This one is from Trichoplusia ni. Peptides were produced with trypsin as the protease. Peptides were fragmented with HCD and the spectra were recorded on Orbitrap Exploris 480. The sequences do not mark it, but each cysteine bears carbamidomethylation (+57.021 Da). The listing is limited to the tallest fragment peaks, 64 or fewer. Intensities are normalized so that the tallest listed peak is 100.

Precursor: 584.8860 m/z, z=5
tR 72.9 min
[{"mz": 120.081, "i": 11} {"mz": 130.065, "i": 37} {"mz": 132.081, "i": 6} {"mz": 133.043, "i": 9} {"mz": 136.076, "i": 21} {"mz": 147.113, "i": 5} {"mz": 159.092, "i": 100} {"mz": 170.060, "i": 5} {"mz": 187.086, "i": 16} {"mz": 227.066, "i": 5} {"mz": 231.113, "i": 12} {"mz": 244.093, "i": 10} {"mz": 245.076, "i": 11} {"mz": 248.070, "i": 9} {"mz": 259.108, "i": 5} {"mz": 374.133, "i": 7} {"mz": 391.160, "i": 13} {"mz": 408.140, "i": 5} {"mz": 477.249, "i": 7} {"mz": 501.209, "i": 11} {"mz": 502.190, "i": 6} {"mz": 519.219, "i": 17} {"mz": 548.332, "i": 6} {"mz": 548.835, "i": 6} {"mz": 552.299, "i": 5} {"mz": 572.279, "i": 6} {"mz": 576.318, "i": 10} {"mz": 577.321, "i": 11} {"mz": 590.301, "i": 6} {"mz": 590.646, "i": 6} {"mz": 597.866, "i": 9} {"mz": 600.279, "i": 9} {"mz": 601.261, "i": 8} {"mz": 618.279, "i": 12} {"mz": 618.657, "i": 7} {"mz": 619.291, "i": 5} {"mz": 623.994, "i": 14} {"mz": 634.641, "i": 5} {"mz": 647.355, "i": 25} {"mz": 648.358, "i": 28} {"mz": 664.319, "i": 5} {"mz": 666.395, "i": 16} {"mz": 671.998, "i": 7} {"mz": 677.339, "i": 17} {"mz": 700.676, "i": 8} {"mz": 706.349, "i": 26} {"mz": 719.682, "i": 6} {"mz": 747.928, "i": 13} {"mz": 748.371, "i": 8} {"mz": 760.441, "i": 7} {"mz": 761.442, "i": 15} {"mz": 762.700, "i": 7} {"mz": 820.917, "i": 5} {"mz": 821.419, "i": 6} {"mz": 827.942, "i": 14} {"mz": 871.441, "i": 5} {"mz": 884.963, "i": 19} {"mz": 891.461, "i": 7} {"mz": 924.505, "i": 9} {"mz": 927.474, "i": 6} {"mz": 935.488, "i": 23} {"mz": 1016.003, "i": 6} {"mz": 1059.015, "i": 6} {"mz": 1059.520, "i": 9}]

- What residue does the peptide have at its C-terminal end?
  Lysine, K.

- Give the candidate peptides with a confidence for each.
  QFDQVWSCTNCYHVLHLRCIRK
Assignment confidence: 99%

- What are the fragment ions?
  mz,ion
120.081,Imm-F
133.043,Imm-C(cam)
136.076,Imm-Y
147.113,y1
159.092,Imm-W
244.093,internal DQ
248.070,internal SC
259.108,b2-NH3
374.133,b3-NH3
391.160,b3
501.209,b4-H2O
502.190,b4-NH3
519.219,b4
548.332,y8^2
548.835,y8^2 M+1
552.299,y12^3
597.866,y9^2
600.279,b5-H2O
601.261,b5-NH3
623.994,y14^3
666.395,y10^2
677.339,y15^3
706.349,y16^3
747.928,y11^2
827.942,y12^2
884.963,y13^2
935.488,y14^2
1059.015,y16^2
1059.520,y16^2 M+1

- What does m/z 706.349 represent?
  The peak at m/z 706.349 is the ion y16^3, which here means the last 16 residues (SCTNCYHVLHLRCIRK), charge 3+.

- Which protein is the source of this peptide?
  Protein shuttle craft (LOC113492111, A0A7E5VAD5), residues 481 to 502.

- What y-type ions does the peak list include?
  y1, y8, y9, y10, y11, y12, y13, y14, y15 and y16.